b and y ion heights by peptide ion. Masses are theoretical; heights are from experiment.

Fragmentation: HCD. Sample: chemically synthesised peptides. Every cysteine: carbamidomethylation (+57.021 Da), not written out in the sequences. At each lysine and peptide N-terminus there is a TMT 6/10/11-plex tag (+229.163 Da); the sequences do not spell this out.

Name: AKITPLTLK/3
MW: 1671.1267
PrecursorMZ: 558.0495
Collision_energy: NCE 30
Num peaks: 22
301.207 2 b1
329.736 7 b2^2
376.276 15 y1
386.278 22 b3^2
400.776 9 y5^2
436.802 100 b4^2
451.300 2 y6^2
485.328 1 b5^2
489.360 13 y2
541.871 26 b6^2
590.407 27 y3
592.394 15 b7^2
648.936 4 b8^2
658.465 3 b2
686.471 4 y8^2
703.492 6 y4
771.549 3 b3
800.544 54 y5
872.597 9 b4
901.592 9 y6
1014.676 3 y7
1082.734 1 b6

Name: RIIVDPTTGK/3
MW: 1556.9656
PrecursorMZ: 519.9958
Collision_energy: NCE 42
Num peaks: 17
193.639 10 b1^2
250.181 5 b2^2
306.723 9 b3^2
356.258 8 b4^2
376.276 8 y1
386.271 6 b1
413.771 100 b5^2
433.297 25 y2
462.297 4 b6^2
499.355 2 b2
512.821 1 b7^2
534.345 26 y3
612.439 5 b3
635.393 12 y4
711.508 3 b4
732.445 26 y5
826.535 12 b5

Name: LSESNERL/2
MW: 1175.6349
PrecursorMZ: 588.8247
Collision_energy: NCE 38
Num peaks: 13
132.102 20 y1
288.203 84 y2
343.254 72 b1
417.246 7 y3
430.286 39 b2
523.277 83 b7^2
559.329 100 b3
618.321 59 y5
646.361 53 b4
747.363 11 y6
760.404 84 b5
834.395 94 y7
889.446 76 b6

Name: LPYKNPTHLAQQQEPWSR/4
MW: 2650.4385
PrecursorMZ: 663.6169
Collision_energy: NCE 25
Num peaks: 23
175.119 29 y1
343.254 29 b1
470.615 43 b8^3
508.310 71 b9^3
531.989 100 b10^3
545.283 57 y4
574.675 71 b11^3
617.361 71 b12^3
621.815 14 y10^2
660.047 29 b13^3
674.326 29 y5
690.344 14 y11^2
703.062 71 b14^3
705.419 43 b8^2
761.961 14 b9^2
770.404 14 y17^3
797.479 29 b10^2
802.384 57 y6
826.450 29 b17^3
861.509 29 b11^2
930.443 43 y7
1058.501 43 y8
1129.538 43 y9

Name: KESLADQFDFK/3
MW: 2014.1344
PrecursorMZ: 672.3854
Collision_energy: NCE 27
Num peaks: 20
294.218 2 b1^2
358.739 8 b2^2
376.276 12 y1
402.255 7 b3^2
458.797 13 b4^2
494.316 18 b5^2
523.344 33 y2
551.829 100 b6^2
615.858 41 b7^2
638.371 22 y3
689.393 23 b8^2
746.906 40 b9^2
785.440 13 y4
820.440 3 b10^2
913.498 17 y5
987.624 2 b5
1028.525 4 y6
1099.562 3 y7
1102.651 2 b6
1299.678 1 y9

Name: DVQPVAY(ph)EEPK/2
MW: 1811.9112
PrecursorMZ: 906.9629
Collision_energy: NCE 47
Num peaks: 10
345.197 100 b1
376.276 13 y1
444.266 29 b2
473.328 36 y2
572.324 26 b3
602.371 2 y3
669.377 5 b4
731.414 1 y4
768.445 3 b5
839.482 2 b6

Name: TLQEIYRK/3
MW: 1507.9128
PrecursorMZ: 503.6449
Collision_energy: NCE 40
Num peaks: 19
266.692 3 y2^2
331.218 33 b1
348.224 5 y3^2
376.276 62 y1
404.766 40 y4^2
444.302 56 b2
469.287 4 y5^2
532.377 3 y2
533.316 9 y6^2
567.329 9 b7^2
572.361 66 b3
589.858 21 y7^2
695.440 3 y3
701.403 100 b4
808.524 4 y4
814.487 23 b5
937.567 5 y5
977.551 10 b6
1065.625 6 y6

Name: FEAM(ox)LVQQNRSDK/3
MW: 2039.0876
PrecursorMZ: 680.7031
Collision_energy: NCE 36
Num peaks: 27
367.722 5 y4^2
376.276 100 y1
377.239 31 b1
424.743 9 y5^2
488.772 8 y6^2
491.303 22 y2
506.281 48 b2
552.802 12 y7^2
577.318 41 b3
578.335 58 y3
602.336 17 y8^2
658.878 30 y9^2
724.354 28 b4
731.887 5 b10^2
732.396 6 y10^2
767.914 12 y11^2
832.435 22 y12^2
832.917 25 b12^2
837.438 27 b5
848.479 5 y5
936.506 17 b6
976.537 3 y6
1064.565 5 b7
1104.596 11 y7
1203.664 12 y8
1316.748 6 y9
1663.864 12 y12

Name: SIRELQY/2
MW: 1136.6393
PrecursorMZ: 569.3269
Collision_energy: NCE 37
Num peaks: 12
182.081 54 y1
310.140 12 y2
317.202 35 b1
358.219 62 b4^2
414.761 46 b5^2
430.286 54 b2
478.790 100 b6^2
708.367 12 y5
715.430 15 b4
821.452 27 y6
828.514 23 b5
956.573 12 b6

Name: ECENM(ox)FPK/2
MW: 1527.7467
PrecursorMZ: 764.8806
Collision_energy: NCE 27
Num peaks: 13
359.213 34 b1
376.276 13 y1
473.328 100 y2
519.243 8 b2
585.778 6 y7^2
620.397 20 y3
648.286 23 b3
762.329 16 b4
767.432 6 y4
881.475 10 y5
909.364 12 b5
1056.433 29 b6
1170.548 11 y7

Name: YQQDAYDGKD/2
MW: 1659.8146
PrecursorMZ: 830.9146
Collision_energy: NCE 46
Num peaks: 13
393.234 77 b1
491.303 15 y2
521.292 48 b2
548.324 71 y3
649.351 17 b3
663.351 17 y4
764.378 100 b4
826.414 13 y5
835.415 17 b5
897.452 17 y6
998.478 5 b6
1012.478 5 y7
1113.505 9 b7